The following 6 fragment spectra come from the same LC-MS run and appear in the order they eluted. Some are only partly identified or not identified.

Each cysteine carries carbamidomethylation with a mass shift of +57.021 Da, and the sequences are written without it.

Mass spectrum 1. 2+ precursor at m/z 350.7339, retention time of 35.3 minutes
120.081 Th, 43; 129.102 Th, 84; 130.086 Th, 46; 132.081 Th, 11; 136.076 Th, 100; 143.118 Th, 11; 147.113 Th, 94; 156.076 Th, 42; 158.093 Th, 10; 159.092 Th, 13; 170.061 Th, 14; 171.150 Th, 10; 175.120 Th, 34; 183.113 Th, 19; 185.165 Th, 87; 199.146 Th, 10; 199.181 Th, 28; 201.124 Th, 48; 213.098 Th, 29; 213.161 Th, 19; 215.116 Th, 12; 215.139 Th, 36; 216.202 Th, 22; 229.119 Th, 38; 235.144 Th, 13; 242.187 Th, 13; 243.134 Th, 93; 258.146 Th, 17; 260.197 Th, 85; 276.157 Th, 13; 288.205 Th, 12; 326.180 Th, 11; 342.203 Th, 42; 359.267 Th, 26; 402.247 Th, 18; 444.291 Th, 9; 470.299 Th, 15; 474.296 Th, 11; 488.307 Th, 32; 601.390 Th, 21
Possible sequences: unidentified

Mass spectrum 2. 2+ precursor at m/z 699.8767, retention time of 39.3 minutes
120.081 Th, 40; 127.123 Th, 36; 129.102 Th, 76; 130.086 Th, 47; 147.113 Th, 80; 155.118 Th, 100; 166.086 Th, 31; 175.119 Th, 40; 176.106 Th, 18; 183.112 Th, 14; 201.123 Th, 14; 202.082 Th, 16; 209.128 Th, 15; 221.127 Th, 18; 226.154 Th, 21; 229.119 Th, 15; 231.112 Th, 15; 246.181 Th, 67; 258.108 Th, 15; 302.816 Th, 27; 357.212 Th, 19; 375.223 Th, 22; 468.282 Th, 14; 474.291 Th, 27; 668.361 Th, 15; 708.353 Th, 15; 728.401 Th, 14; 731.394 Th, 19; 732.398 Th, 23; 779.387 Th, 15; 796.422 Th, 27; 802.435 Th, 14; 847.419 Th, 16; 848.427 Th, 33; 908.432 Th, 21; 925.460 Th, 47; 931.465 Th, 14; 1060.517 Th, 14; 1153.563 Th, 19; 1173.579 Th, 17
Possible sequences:
#1 LKFYQLACEVK, 70%
Ions assigned:
147.113,y1
246.181,y2
375.223,y3
1153.563,b9
129.102,y1-H2O
130.086,y1-NH3
357.212,y3-H2O
120.081,imm(F)

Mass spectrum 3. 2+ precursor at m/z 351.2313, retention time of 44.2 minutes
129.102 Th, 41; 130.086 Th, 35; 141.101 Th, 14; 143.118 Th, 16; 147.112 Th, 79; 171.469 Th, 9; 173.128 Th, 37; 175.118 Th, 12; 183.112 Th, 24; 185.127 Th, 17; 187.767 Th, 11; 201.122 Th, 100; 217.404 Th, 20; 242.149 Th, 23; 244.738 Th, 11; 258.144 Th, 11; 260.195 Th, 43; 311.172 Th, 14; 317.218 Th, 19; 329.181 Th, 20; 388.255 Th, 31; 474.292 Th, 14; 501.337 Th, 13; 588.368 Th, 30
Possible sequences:
#1 LSLAGIK, 95%
Calculated monoisotopic mass: 700.4483 Da
Residues the ladder does not order: none
Ions assigned:
147.112,y1
260.195,y2
317.218,y3
388.255,y4
501.337,y5
588.368,y6
201.122,b2
129.102,y1-H2O
130.086,y1-NH3
183.112,b2-H2O
173.128,a2
185.127,int(LA)
242.149,int(LAG)
329.181,int(SLAG)

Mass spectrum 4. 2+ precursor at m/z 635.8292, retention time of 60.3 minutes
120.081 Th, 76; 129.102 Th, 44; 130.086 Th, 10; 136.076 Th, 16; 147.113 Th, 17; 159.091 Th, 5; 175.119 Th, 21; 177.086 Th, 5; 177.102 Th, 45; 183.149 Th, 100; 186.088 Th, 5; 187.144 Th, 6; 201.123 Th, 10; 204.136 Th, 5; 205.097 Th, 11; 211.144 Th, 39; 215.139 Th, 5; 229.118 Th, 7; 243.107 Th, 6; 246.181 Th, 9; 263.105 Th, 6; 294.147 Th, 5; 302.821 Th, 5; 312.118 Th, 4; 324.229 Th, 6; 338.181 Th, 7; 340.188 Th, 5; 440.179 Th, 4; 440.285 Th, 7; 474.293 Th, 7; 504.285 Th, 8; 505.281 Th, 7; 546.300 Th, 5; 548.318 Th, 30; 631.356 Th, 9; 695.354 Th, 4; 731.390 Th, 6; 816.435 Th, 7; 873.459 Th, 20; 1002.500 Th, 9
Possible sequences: unknown

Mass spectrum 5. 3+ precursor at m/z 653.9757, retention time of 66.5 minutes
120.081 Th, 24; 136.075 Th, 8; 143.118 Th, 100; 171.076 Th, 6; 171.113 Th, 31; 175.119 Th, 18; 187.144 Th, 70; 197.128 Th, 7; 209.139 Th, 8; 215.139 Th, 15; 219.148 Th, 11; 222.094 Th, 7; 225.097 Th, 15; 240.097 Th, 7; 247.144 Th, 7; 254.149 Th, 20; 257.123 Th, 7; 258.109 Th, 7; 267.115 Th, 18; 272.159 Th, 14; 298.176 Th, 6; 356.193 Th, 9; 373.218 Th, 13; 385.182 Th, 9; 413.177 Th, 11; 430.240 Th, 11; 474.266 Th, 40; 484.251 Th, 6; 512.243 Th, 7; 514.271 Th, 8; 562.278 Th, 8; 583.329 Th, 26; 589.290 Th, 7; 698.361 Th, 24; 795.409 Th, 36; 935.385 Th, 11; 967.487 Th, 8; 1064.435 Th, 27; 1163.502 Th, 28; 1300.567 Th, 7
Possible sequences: not identified

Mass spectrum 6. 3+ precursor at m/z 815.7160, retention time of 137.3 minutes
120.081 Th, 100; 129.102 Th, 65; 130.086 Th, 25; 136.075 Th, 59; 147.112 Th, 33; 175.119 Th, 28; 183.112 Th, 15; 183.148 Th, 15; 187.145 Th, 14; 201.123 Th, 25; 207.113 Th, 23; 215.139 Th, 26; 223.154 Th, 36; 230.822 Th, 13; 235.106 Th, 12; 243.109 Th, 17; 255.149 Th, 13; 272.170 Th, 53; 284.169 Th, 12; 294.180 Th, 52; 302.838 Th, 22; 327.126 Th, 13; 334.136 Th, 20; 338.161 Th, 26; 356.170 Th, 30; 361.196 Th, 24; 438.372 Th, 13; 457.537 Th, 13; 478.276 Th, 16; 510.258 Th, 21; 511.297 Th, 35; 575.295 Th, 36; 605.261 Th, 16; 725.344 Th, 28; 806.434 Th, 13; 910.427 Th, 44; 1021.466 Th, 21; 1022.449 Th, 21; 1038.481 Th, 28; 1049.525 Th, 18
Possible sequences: no confident match

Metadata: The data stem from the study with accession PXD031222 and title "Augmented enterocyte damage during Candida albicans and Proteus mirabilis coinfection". Organisms in this study: Candida albicans and Proteus mirabilis HI4320. The sample: strain: HI4320; medium: KBM cell culture medium; treatment: none (unconditioned medium); time: 5 h. Protease used: trypsin. The mass spectrometer was Q Exactive HF.